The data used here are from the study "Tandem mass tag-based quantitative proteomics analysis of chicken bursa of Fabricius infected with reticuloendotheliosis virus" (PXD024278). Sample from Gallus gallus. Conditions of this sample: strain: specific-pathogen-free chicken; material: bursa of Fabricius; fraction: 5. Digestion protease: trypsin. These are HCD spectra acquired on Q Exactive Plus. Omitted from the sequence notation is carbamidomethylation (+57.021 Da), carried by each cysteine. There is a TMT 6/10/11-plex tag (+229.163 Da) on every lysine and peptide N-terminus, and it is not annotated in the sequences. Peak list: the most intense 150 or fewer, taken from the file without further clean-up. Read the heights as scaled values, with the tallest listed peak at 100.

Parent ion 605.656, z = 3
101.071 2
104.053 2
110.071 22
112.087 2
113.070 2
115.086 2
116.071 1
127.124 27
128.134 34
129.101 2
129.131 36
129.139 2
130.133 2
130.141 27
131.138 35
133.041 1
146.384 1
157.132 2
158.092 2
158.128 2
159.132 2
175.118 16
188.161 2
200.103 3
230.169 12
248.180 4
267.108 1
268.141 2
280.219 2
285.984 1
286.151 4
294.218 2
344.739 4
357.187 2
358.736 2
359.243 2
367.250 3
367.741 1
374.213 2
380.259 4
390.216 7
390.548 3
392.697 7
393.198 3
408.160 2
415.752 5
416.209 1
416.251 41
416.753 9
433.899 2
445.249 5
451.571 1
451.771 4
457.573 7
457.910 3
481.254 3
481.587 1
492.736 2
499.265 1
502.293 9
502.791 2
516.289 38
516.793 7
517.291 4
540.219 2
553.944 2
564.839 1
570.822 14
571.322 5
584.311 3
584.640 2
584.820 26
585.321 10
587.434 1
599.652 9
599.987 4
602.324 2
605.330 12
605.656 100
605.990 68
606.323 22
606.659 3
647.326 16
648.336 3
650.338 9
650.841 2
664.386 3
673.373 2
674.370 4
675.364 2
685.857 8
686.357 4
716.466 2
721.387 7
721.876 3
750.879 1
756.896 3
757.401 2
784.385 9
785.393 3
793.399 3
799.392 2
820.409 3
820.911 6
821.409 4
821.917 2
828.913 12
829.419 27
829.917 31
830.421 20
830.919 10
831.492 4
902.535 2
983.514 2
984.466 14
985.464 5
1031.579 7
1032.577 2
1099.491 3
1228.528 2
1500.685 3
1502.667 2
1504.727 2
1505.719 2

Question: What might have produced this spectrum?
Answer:
1. KEDAEHMAAAQR - almost certain

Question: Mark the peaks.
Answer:
  101.071 imm. Q
  104.053 imm. M
  110.071 imm. H
  112.087 imm. R-NH3
  127.124 reporter
  128.134 reporter
  129.131 reporter
  129.139 reporter
  130.133 reporter
  130.141 reporter
  131.138 reporter
  158.092 y1-NH3
  175.118 y1
  200.103 internal AQ
  230.169 cleaved tag
  267.108 internal EH
  286.151 y2-NH3
  294.218 b1^2
  357.187 y3-NH3
  358.736 b2^2
  374.213 y3
  392.697 y7^2
  393.198 y7^2 iso1
  416.251 b3^2
  416.753 b3^2 iso1
  445.249 y4
  451.771 b4^2
  492.736 y9^2
  499.265 y5-NH3
  516.289 y5
  517.291 y5 iso1
  584.820 b6^2
  585.321 b6^2 iso1
  587.434 b1
  599.652 precursor-H2O^3
  599.987 precursor-H2O^3 iso1
  605.656 precursor^3
  605.990 precursor^3 iso1
  606.323 precursor^3 iso2
  606.659 precursor^3 iso3
  647.326 y6
  650.338 b7^2
  650.841 b7^2 iso1
  685.857 b8^2
  686.357 b8^2 iso1
  716.466 b2
  721.387 b9^2
  756.896 b10^2
  757.401 b10^2 iso1
  784.385 y7
  785.393 y7 iso1
  831.492 b3
  902.535 b4
  984.466 y9
  985.464 y9 iso1
  1031.579 b5
  1032.577 b5 iso1
  1099.491 y10
  1228.528 y11

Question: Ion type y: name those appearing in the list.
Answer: y1, y3, y4, y5, y6, y7, y9, y10 and y11.

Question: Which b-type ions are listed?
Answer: b1, b2, b3, b4, b5, b6, b7, b8, b9 and b10.

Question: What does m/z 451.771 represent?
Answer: The peak at m/z 451.771 comes from b4^2, that is, the first 4 residues (KEDA), charge 2+.